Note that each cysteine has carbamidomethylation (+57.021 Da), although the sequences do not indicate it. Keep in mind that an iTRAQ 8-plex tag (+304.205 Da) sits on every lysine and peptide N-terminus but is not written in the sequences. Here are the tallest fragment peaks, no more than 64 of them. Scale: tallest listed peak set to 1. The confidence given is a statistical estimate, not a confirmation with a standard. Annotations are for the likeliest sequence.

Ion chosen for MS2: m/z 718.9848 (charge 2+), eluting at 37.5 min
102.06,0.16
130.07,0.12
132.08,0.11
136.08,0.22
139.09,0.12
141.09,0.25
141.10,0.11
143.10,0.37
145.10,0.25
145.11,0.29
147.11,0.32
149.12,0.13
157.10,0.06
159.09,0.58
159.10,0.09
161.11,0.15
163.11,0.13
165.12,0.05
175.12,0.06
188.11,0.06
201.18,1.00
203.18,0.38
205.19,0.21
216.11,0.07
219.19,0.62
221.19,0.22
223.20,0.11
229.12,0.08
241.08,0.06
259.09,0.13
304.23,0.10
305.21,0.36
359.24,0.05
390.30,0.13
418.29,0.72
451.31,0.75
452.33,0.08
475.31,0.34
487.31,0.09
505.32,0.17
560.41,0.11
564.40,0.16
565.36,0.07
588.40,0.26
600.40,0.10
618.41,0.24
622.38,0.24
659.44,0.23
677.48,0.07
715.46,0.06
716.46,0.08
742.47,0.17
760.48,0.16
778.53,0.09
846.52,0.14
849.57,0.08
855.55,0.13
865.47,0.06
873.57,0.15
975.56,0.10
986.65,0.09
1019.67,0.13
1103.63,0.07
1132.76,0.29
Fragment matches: 305.21 [intact tag], 390.30 [a1], 418.29 [b1], 451.31 [y1], 475.31 [b2], 560.41 [a3], 564.40 [y2], 588.40 [b3], 659.44 [b4], 677.48 [y3], 742.47 [b5-18], 760.48 [b5], 778.53 [y4], 849.57 [y5], 855.55 [b6-18], 873.57 [b6], 986.65 [b7], 1019.67 [y7]
Interpretation: LGLATLIK
P(correct): 99%
Runners-up: none found
PTMs: only the fixed ones
Formula: C53[13C]14H121N15[15N]2O16
Theoretical neutral mass: 1435.9588 Da
Precursor error: -2.6 ppm
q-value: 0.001
Stretches of unproven order: none

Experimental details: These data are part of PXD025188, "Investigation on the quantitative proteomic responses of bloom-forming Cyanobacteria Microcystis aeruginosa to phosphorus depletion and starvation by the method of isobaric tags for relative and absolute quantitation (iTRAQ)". Sample species: Microcystis aeruginosa. Recorded for this sample: strain: FACHB-905; material: cells; medium: BG-11 with varied phosphorus; time: 7 days; mixed conditions: phosphorus 5.4 mg/L (2 replicates), 0.054 mg/L (3 replicates), 0 mg/L (3 replicates); fraction: SCX fraction 6. The protease used was trypsin. Instrument and fragmentation method: Q Exactive HF, HCD.